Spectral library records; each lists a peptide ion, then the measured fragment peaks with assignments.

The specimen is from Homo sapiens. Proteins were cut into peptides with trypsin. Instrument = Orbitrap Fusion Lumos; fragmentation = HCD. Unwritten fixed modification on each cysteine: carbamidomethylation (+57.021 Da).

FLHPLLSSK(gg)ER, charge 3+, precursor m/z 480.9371
126.122/6;129.065/7;129.102/18;133.551/6;136.076/19;138.482/6;141.102/12;145.097/9
175.119/23 y1;178.215/100;183.149/19;199.179/11;211.145/9;223.108/34;233.164/17 a2;235.119/8
240.134/9;261.157/21 b2;290.684/25;304.162/20 y2;331.211/16;348.203/9 internal LHP;371.202/9;374.240/12
376.189/8;398.219/32 b3;422.173/9;432.255/29;450.194/10;466.483/9;471.291/15;490.263/44
514.297/9;533.306/59;546.302/11 y3;581.824/11 y9-H2O(2+);601.653/9;603.342/10;608.358/33 b5;632.377/14
633.332/27 y4;663.343/9;720.365/55 y5;721.357/10;732.386/8;792.373/12;819.416/13;833.441/16 y6
Match confidence: 99%

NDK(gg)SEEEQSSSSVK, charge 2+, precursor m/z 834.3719
147.112/16 y1;151.685/20;151.716/13;158.526/13;178.206/60;178.226/87;178.489/14;194.983/14
249.378/17;472.214/38 b3;719.834/24 y12(2+);720.333/51;722.366/24 y7;777.350/40 y13(2+);825.861/43 precursor-NH3(2+);851.410/41 y8
980.453/34 y9;1109.495/57 y10;1178.516/25 y11-H2O;1196.523/100 y11;1510.364/21
Match confidence: 99%